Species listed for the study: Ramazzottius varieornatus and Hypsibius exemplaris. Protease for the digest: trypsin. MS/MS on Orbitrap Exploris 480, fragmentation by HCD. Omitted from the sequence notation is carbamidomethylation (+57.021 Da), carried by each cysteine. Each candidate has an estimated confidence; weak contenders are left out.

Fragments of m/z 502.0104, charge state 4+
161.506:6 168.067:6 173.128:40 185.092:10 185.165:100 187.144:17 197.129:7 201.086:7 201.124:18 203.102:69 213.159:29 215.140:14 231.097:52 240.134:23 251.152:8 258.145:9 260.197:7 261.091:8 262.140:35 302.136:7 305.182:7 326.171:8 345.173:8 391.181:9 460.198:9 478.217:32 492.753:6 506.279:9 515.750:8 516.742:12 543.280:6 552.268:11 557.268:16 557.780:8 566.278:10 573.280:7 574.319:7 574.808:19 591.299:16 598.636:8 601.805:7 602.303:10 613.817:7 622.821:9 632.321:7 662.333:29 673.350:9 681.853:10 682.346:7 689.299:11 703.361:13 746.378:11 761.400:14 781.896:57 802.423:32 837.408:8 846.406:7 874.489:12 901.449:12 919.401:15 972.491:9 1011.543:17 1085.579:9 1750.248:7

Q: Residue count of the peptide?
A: Peptide length = 18 residues.

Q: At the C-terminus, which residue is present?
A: D, aspartate.

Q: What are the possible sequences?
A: VLTEAEVDHHLVALSEKD (99%)

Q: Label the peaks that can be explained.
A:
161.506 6 ?
168.067 6 ?
173.128 40 internal-LS-CO
185.092 10 ?
185.165 100 a2
187.144 17 internal-LT-CO
197.129 7 internal-LT-H2O
201.086 7 internal-EA
201.124 18 internal-LS
203.102 69 ?
213.159 29 b2
215.140 14 internal-LT
231.097 52 y4-NH3²⁺
240.134 23 internal-EK-H2O
251.152 8 internal-HL
258.145 9 internal-EK
260.197 7 ?
261.091 8 ?
262.140 35 y2
302.136 7 internal-TEA
305.182 7 ?
326.171 8 ?
345.173 8 ?
391.181 9 y3
460.198 9 y4-H2O
478.217 32 y4
492.753 6 ?
506.279 9 y9²⁺
515.750 8 ?
516.742 12 ?
543.280 6 ?
552.268 11 ?
557.268 16 b10-H2O²⁺
557.780 8 ?
566.278 10 b10²⁺
573.280 7 y5-H2O
574.319 7 ?
574.808 19 y10²⁺
591.299 16 y5
598.636 8 ?
601.805 7 ?
602.303 10 ?
613.817 7 b11-H2O²⁺
622.821 9 b11²⁺
632.321 7 y11²⁺
662.333 29 y6
673.350 9 y12-NH3²⁺
681.853 10 y12²⁺
682.346 7 ?
689.299 11 ?
703.361 13 ?
746.378 11 y13²⁺
761.400 14 y7
781.896 57 y14²⁺
802.423 32 ?
837.408 8 y15-H2O²⁺
846.406 7 y15²⁺
874.489 12 y8
901.449 12 ?
919.401 15 ?
972.491 9 ?
1011.543 17 y9
1085.579 9 ?
1750.248 7 ?

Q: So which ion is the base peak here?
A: The ion at m/z 185.165 is a2, corresponding to the first 2 residues (VL), charge 1+, minus CO.